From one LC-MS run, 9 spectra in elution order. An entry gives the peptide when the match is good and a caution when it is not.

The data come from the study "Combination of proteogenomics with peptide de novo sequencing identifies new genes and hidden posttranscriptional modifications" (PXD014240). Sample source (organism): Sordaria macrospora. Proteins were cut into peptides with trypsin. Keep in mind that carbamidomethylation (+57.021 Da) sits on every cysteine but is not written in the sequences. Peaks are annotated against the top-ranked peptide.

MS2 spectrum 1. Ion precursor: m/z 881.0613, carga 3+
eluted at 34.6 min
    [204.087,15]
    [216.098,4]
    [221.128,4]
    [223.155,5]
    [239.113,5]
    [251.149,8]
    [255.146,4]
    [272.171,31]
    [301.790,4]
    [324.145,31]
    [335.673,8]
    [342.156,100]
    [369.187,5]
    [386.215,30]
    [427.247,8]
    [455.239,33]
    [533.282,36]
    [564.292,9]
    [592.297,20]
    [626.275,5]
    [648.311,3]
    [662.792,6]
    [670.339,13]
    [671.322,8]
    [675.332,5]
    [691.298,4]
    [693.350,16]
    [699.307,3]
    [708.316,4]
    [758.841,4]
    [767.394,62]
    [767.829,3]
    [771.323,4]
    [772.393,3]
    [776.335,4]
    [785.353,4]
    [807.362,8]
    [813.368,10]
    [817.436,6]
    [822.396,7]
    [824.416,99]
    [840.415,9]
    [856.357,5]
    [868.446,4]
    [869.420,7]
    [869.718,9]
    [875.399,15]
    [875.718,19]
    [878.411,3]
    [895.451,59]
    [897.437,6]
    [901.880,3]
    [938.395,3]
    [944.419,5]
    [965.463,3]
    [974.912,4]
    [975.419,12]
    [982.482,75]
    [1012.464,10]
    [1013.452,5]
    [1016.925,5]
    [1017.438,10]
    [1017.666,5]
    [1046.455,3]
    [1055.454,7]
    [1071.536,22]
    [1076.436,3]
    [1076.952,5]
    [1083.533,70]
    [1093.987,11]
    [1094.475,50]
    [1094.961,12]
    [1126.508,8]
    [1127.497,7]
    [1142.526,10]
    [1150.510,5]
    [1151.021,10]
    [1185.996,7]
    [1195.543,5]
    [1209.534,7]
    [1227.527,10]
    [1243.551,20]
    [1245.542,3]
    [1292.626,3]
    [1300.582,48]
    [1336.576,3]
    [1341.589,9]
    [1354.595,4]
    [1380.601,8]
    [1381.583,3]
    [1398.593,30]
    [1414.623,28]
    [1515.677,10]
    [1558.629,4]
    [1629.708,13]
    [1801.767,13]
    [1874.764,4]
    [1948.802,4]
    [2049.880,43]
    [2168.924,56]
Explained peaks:
internal NT	216.10
internal HI-CO	223.16
internal HT	239.11
internal HI	251.15
y2-NH3+	255.15
y2+	272.17
b3-H2O+	324.15
y5++	335.67
b3+	342.16
y3-NH3+	369.19
y3+	386.22
a4+	427.25
b4+	455.24
y4+	533.28
b5+	592.30
b12-NH3++	662.79
y5+	670.34
b6-H2O+	675.33
b13-NH3++	691.30
b6+	693.35
y13-NH3++	699.31
y6+	767.39
b14-NH3++	771.32
b7-H2O+	822.40
y7+	824.42
b7+	840.42
precursor-NH3+++	875.40
y8-NH3+	878.41
y8+	895.45
b8+	897.44
y9-NH3+	965.46
y18++	974.91
y9+	982.48
b9+	1012.46
y19-NH3++	1016.93
b20-NH3++	1046.46
y10+	1083.53
y20++	1093.99
b10+	1126.51
y21++	1150.51
y21++ M+1	1151.02
b11-H2O+	1209.53
y11+	1243.55
y12+	1300.58
b12+	1341.59
b13-H2O+	1380.60
b13-NH3+	1381.58
b13+	1398.59
y13+	1414.62
y14+	1515.68
b14+	1558.63
y15+	1629.71
y17+	1801.77
b18+	1874.76
y18+	1948.80
y19+	2049.88
y20-H2O+	2168.92
Peptide: GFHIHTFGDNTNGCTSAGPHFNPR
Confidence in the match: 0.99
Also possible: none
Modified residues: only the fixed ones
Molecular formula: C114H161N37O35S
Theoretical neutral mass: 2640.1677 Da
Backbone bonds with an ion: 20 of 23
Order not shown by the fragments: G1-H3, P23-R24

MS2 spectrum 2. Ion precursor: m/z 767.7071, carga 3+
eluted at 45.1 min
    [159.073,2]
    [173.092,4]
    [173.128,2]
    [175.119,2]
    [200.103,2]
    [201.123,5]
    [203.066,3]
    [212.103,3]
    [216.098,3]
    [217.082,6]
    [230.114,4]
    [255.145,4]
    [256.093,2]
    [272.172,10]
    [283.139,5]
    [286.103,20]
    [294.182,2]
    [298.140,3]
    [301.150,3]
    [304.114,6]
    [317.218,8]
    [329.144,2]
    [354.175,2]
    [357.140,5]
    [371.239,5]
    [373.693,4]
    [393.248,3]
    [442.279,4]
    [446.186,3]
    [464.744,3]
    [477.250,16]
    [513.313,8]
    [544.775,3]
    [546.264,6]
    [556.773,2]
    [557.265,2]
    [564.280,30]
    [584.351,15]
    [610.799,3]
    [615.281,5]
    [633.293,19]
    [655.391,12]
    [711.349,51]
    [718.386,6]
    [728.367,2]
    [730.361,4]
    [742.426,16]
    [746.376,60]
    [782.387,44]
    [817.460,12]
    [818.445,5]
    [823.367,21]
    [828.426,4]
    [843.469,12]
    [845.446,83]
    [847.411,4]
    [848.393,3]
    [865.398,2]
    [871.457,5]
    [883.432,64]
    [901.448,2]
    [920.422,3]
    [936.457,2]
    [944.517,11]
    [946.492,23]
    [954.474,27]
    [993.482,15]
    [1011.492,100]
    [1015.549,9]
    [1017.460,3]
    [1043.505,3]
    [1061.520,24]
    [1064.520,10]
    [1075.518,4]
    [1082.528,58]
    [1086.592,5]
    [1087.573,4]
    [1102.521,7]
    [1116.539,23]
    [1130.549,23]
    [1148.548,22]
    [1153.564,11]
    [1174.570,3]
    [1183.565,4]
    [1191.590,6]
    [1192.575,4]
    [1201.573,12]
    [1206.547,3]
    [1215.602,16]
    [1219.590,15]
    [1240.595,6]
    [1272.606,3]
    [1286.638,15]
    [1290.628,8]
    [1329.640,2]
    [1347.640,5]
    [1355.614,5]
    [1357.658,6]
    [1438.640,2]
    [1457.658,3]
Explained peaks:
internal AT	173.09
internal SL-CO	173.13
internal AAG	200.10
internal SL	201.12
internal DS	203.07
internal SAA-H2O	212.10
internal TD	217.08
internal SAA	230.11
internal TDS-H2O	286.10
internal AGAT	301.15
internal TDS	304.11
y3+	317.22
b7++	373.69
b9-H2O++	464.74
y4+	477.25
b5+	546.26
y5+	564.28
b6-H2O+	615.28
b6+	633.29
y6+	711.35
a7+	718.39
b7-H2O+	728.37
b7+	746.38
y7+	782.39
b8-NH3+	828.43
b8+	845.45
y8+	883.43
y9-H2O+	936.46
b9+	946.49
y9+	954.47
y10-H2O+	993.48
y10+	1011.49
b10-H2O+	1043.51
b10+	1061.52
y11-H2O+	1064.52
y11+	1082.53
b11-H2O+	1130.55
b11+	1148.55
y12+	1153.56
a12+	1191.59
b12-H2O+	1201.57
b12+	1219.59
y13+	1240.60
b13-H2O+	1272.61
b13+	1290.63
b14-H2O+	1329.64
b14+	1347.64
y14+	1355.61
Peptide: TRSSNSLVTDSAAGATAFSCGLK
Confidence in the match: 0.99
Also possible: none
Modified residues: only the fixed ones
Molecular formula: C94H157N29O36S
Theoretical neutral mass: 2300.1067 Da
Backbone bonds with an ion: 16 of 22
Order not shown by the fragments: T1-N5, G21-K23
Probable co-eluting peptide: NTSASHGPAPPVVAATTSAAAAVPR/3 at m/z 767.74, with y1+ 175.12, b2+ 216.10, y2+ 272.17, y3+ 371.24, y4+ 442.28, y5+ 513.31, y6+ 584.35, y7+ 655.39, b9+ 823.37, y9+ 843.47, b10+ 920.42, y10+ 944.52, y11+ 1015.55, y12+ 1086.59, b12+ 1116.54, b13+ 1215.60, b14+ 1286.64

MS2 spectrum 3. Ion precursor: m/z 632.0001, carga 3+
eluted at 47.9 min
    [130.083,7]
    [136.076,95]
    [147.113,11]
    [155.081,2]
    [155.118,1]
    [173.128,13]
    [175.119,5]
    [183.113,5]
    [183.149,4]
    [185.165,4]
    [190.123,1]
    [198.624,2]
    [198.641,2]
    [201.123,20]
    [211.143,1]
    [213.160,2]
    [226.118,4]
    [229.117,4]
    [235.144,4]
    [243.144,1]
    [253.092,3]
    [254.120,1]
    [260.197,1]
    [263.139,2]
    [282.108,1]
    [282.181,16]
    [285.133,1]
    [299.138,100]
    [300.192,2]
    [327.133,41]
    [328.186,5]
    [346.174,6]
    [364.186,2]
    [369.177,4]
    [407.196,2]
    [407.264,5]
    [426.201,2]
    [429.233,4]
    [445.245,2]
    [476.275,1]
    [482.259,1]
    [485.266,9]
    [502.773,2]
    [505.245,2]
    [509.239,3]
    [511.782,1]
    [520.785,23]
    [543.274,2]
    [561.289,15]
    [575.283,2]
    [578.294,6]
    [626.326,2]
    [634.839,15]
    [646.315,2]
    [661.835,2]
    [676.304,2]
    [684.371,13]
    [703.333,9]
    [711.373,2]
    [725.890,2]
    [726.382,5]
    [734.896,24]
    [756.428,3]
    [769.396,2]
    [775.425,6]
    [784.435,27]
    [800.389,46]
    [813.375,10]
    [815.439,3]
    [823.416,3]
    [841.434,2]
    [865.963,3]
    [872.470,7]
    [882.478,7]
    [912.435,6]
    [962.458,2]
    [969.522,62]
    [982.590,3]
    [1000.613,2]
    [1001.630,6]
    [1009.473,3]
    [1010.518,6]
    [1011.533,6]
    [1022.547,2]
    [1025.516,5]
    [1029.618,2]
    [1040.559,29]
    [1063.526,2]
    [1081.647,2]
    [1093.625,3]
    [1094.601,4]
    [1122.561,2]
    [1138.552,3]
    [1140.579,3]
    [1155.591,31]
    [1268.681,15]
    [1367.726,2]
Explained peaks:
Imm-Y	136.08
y1+	147.11
internal PG	155.08
internal VT-CO	173.13
internal VT-H2O	183.11
internal VI-CO	185.17
internal VT	201.12
internal VI	213.16
internal APG	226.12
internal ID	229.12
internal YV-CO	235.14
y2+	260.20
internal YV	263.14
internal VTV-H2O	282.18
a2+	299.14
internal VTV	300.19
b2+	327.13
internal VID	328.19
internal YVT-H2O	346.17
internal YVT	364.19
y3+	407.26
b3+	426.20
internal TVID	429.23
y8++	485.27
b4-H2O+	509.24
y9-H2O++	511.78
y9++	520.79
y10++	578.29
y11++	634.84
y12++	684.37
y13-H2O++	725.89
y13-NH3++	726.38
y13++	734.90
y14-H2O++	775.43
y14++	784.44
y15++	865.96
y7+	872.47
y8+	969.52
y9-H2O+	1022.55
y9+	1040.56
y10-NH3+	1138.55
y10+	1155.59
y11+	1268.68
y12+	1367.73
Peptide: YYVTVIDAPGHRDFIK
Confidence in the match: 0.99
Also possible: none
Modified residues: none
Molecular formula: C89H132N22O24
Theoretical neutral mass: 1892.9785 Da
Backbone bonds with an ion: 12 of 15
Order not shown by the fragments: G10-D13

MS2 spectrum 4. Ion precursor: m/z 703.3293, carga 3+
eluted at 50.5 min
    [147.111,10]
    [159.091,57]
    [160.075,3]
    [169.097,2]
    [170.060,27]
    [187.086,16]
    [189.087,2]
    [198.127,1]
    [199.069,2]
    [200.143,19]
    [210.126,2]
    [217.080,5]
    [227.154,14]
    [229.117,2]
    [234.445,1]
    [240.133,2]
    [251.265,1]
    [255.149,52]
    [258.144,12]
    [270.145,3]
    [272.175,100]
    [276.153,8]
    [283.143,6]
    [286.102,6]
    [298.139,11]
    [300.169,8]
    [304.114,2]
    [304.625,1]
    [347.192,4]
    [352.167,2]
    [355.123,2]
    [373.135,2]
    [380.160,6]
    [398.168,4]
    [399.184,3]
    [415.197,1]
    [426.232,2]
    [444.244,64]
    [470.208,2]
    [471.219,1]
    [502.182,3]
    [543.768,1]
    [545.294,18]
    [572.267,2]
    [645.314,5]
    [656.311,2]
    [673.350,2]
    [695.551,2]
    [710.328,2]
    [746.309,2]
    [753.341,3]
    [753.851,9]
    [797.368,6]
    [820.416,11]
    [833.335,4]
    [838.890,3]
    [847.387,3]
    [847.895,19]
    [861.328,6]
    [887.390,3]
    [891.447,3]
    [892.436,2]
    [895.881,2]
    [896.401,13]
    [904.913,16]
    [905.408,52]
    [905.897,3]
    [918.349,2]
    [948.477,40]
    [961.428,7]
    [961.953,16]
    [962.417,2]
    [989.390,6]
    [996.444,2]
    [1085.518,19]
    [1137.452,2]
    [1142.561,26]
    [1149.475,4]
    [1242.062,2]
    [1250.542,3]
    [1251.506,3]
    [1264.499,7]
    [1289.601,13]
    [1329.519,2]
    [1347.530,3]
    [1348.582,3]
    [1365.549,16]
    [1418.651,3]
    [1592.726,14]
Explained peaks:
y1+	147.11
Imm-W	159.09
internal PA	169.10
internal TS	189.09
internal DT-H2O	199.07
internal DT	217.08
internal ID	229.12
y2-H2O+	258.14
internal TPA	270.15
a2+	272.18
y2+	276.15
internal DTS-H2O	286.10
internal PAE	298.14
b2+	300.17
internal DTS	304.11
y3+	347.19
internal TPAE	399.18
b3+	415.20
y4-H2O+	426.23
y4+	444.24
y5+	545.29
y12++	645.31
y6-NH3+	656.31
y6+	673.35
y14++	753.34
y7+	820.42
y16-NH3++	838.89
y16++	847.39
y8+	891.45
y17-H2O++	895.88
y17-NH3++	896.40
y17++	904.91
y9+	948.48
y18++	961.43
y10+	1085.52
y11+	1142.56
y12+	1289.60
y13+	1418.65
y15+	1592.73
Peptide: WIDTSSEFGHGAFQTPAEK
Confidence in the match: 0.99
Also possible: none
Modified residues: none
Molecular formula: C95H134N24O31
Theoretical neutral mass: 2106.9647 Da
Backbone bonds with an ion: 18 of 18
Order not shown by the fragments: none

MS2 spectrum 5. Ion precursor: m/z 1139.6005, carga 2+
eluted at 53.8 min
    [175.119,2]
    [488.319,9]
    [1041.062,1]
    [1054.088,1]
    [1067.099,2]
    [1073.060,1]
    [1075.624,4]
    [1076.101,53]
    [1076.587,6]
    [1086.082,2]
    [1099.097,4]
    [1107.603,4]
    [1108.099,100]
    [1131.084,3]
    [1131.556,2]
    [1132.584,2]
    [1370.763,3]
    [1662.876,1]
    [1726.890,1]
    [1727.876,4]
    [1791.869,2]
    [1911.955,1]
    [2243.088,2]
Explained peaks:
y1+	175.12
y4+	488.32
precursor-CH4SO++	1107.60
precursor-NH3++	1131.08
y13+	1370.76
b17-CH4SO+	1726.89
Peptide: LTGM[Oxidation]SM[Oxidation]RVPTANVSVVDLTVR
Confidence in the match: 0.60
Also possible: none

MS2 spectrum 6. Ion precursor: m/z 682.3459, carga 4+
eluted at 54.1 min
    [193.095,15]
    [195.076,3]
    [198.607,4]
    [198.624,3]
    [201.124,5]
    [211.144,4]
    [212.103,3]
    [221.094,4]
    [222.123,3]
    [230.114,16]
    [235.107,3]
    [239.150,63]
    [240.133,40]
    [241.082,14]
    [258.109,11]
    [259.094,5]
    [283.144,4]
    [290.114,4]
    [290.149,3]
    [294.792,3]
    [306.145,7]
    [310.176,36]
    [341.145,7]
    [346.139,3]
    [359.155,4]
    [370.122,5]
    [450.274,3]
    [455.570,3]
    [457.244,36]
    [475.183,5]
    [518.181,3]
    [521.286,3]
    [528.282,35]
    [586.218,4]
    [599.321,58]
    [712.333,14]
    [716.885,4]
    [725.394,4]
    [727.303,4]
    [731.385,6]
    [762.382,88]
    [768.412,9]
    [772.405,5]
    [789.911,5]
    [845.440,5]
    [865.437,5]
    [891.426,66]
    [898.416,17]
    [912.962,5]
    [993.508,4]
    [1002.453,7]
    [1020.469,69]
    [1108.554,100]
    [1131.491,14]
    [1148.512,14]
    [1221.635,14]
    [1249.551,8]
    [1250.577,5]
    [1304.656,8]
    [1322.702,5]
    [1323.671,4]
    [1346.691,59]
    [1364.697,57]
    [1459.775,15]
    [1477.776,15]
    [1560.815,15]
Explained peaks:
internal PI	211.14
internal NP	212.10
internal TQ	230.11
internal YA	235.11
b2-H2O+	239.15
b2-NH3+	240.13
internal EE-H2O	241.08
internal QE	258.11
internal EE	259.09
internal AAF	290.15
internal YAA	306.15
y2+	310.18
internal PQD	341.15
internal TQE	359.16
b4-NH3+	450.27
b11+++	455.57
y3+	457.24
y4+	528.28
y5+	599.32
y6+	762.38
internal PIWTRN	768.41
b13++	789.91
b14-NH3++	845.44
y7+	891.43
y8-H2O+	1002.45
y8+	1020.47
y9-NH3+	1131.49
y9+	1148.51
y10+	1249.55
b11-H2O+	1346.69
b11+	1364.70
b12-H2O+	1459.78
b12+	1477.78
b13-H2O+	1560.82
Peptide: QKPIWTRNPQDITQEEYAAFYK
Confidence in the match: 0.90
Also possible: none
Modified residues: none
Molecular formula: C125H184N32O37
Theoretical neutral mass: 2725.3500 Da
Backbone bonds with an ion: 10 of 21
Order not shown by the fragments: Q1-D11, Y21-K22

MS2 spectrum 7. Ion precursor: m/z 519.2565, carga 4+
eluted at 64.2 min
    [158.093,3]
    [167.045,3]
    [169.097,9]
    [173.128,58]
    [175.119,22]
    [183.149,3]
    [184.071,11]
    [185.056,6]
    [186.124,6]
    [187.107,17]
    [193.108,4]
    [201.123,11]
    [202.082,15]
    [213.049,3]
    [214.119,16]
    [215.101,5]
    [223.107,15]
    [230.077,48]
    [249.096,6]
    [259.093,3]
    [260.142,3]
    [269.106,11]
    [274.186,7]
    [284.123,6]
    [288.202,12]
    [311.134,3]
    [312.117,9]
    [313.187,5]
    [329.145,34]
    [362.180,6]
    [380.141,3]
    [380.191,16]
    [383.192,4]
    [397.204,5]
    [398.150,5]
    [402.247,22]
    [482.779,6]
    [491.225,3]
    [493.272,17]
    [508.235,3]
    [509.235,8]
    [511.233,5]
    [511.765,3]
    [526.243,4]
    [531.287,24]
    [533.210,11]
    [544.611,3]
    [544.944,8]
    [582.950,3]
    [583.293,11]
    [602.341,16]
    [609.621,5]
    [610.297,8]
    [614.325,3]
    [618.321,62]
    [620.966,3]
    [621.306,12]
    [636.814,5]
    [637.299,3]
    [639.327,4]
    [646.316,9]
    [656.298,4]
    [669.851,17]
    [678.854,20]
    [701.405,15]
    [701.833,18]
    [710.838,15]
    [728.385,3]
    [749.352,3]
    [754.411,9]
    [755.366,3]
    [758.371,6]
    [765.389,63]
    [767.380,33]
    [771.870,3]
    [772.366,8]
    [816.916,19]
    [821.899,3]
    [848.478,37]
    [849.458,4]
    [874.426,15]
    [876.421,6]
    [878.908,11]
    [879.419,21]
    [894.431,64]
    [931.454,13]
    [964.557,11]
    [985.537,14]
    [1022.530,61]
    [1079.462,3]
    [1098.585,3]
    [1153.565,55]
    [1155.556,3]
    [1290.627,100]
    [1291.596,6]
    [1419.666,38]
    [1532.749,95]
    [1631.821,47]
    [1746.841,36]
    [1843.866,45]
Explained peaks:
y1-NH3+	158.09
y1+	175.12
a3+	186.12
internal DV-CO	187.11
internal ND-CO	202.08
b3+	214.12
internal DV	215.10
internal ND	230.08
internal MK	260.14
internal HM	269.11
y2+	274.19
b4-NH3+	311.13
internal VND	329.15
internal LEH-H2O	362.18
internal EHM-H2O	380.14
internal LEH	380.19
y6++	383.19
internal HMK	397.20
internal EHM	398.15
y3+	402.25
internal LEHM	511.23
y8++	511.77
internal EHMK	526.24
y4+	531.29
y13+++	544.61
y14+++	582.95
y5+	618.32
y15+++	620.97
y10-H2O++	636.81
y10-NH3++	637.30
b12-H2O++	646.32
y12-NH3++	758.37
y6+	765.39
b14++	772.37
y7-H2O+	876.42
y7+	894.43
y8+	1022.53
y9+	1153.57
y10+	1290.63
b12-H2O+	1291.60
y11+	1419.67
y12+	1532.75
y13+	1631.82
y14+	1746.84
y15-NH3+	1843.87
Peptide: GGVNDVLEHMKEFSEQVR
Confidence in the match: 0.99
Also possible: none
Modified residues: none
Molecular formula: C88H140N26O30S
Theoretical neutral mass: 2072.9949 Da
Backbone bonds with an ion: 15 of 17
Order not shown by the fragments: G1-V3

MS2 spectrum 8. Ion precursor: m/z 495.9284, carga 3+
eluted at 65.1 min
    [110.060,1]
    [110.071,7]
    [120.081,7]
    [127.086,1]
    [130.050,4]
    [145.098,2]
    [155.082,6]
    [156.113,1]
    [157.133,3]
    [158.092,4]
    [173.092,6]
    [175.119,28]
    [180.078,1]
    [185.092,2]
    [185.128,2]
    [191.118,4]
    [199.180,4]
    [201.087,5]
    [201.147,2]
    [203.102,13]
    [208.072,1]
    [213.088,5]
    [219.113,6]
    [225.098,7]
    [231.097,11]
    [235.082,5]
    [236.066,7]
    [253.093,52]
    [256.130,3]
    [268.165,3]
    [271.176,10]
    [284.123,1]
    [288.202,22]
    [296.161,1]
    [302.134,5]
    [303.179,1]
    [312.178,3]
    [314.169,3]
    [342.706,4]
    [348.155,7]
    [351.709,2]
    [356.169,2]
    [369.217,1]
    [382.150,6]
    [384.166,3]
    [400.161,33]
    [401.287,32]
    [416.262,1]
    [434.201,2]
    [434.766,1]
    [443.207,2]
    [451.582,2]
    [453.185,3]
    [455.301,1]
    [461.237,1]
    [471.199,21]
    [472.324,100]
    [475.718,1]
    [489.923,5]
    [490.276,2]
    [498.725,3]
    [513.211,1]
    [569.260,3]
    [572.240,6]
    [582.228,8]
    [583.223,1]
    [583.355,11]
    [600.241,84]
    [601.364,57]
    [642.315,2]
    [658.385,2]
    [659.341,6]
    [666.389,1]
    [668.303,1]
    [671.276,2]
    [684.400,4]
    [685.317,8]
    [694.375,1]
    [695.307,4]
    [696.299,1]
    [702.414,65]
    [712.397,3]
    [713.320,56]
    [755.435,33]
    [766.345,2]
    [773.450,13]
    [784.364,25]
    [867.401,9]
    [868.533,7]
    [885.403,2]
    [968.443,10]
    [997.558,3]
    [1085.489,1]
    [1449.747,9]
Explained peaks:
Imm-H	110.07
Imm-F	120.08
internal AT-CO	145.10
internal AT-H2O	155.08
internal LA-CO	157.13
y1-NH3+	158.09
internal AT	173.09
y1+	175.12
internal LA	185.13
internal FA-CO	191.12
internal AE	201.09
y3++	201.15
internal TE-CO	203.10
internal TE-H2O	213.09
internal FA	219.11
a2+	225.10
internal TE	231.10
b2-H2O+	235.08
b2+	253.09
y2-NH3+	271.18
internal ATE-H2O	284.12
y2+	288.20
internal AEL-H2O	296.16
internal ATE	302.13
internal AEL	314.17
y6-H2O++	342.71
internal FAE	348.16
y6++	351.71
internal HFA	356.17
b3-H2O+	382.15
b3+	400.16
y3+	401.29
b8-H2O++	434.20
y8-H2O++	434.77
b8++	443.21
b4-H2O+	453.19
y4-NH3+	455.30
internal FAEL	461.24
b4+	471.20
y4+	472.32
precursor-H2O+++	489.92
b9-H2O++	498.73
b5-H2O+	582.23
y5-H2O+	583.36
b5+	600.24
y5+	601.36
y6-H2O+	684.40
y6+	702.41
b6+	713.32
y7-H2O+	755.44
b7-H2O+	766.35
y7+	773.45
b7+	784.36
b8-H2O+	867.40
y8-H2O+	868.53
b8+	885.40
y9-H2O+	997.56
b10+	1085.49
Peptide: DHFAELATEAILR
Confidence in the match: 0.99
Also possible: none
Modified residues: none
Molecular formula: C66H104N18O21
Theoretical neutral mass: 1484.7623 Da
Backbone bonds with an ion: 11 of 12
Order not shown by the fragments: D1-H2

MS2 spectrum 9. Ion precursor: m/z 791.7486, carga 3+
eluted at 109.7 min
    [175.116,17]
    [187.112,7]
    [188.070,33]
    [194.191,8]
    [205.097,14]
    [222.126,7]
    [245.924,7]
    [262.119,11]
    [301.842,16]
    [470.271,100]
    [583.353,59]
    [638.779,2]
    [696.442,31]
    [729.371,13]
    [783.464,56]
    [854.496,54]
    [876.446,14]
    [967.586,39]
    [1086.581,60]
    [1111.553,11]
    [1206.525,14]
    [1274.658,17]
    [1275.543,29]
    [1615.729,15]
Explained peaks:
y1+	175.12
y3++	187.11
y4+	470.27
y5+	583.35
b11-NH3++	638.78
y6+	696.44
y7+	783.46
y8+	854.50
y9+	967.59
b10+	1206.53
b11-H2O+	1275.54
Peptide: YPGYM[Oxidation]HNDLVSILASLIPTPR
Confidence in the match: 0.90
Also possible: none
Modified residues: oxidation on M5
Molecular formula: C108H169N27O31S
Theoretical neutral mass: 2372.2199 Da
Backbone bonds with an ion: 9 of 20
Order not shown by the fragments: Y1-V10, S11-I12, T19-P20